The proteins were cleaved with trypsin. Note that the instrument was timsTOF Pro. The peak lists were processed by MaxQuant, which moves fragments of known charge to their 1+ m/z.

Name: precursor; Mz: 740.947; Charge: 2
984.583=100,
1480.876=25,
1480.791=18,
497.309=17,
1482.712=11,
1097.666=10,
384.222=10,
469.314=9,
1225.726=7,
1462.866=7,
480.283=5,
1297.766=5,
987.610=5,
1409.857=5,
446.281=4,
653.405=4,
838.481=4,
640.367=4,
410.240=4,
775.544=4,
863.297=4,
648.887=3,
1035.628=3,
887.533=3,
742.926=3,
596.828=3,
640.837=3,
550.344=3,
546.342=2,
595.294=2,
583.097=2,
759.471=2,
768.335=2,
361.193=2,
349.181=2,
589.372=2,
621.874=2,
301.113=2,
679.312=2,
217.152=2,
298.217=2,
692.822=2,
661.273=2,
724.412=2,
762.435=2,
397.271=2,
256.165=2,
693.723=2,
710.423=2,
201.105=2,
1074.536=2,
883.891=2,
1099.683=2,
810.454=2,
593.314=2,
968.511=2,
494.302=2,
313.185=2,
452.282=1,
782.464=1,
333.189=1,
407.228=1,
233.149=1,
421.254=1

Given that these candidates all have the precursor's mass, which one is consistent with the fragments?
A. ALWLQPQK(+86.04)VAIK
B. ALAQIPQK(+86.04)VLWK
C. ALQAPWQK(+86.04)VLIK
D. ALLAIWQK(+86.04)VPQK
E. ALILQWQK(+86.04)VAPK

The peptide is ALAQIPQK(+86.04)VLWK (B). Matched fragment ions of the b and y series: 2 for A, 13 for B, 5 for C, 3 for D and 3 for E.

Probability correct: 90%
Explained peaks: b3 at 256.165, internal LAQ at 313.185, y2 at 333.189, b4 at 384.222, internal AQIP at 410.240, y3 at 446.281, a5 at 469.314, b5-NH3 at 480.283, b5 at 497.309, y10-NH3(2+) at 640.367, y10(2+) at 648.887, y5 at 759.471, internal PQK(+86.04)VLW at 838.481, y6 at 887.533, y7 at 984.583, b9 at 1035.628, y8 at 1097.666, y9 at 1225.726, y11 at 1409.857, precursor at 1480.876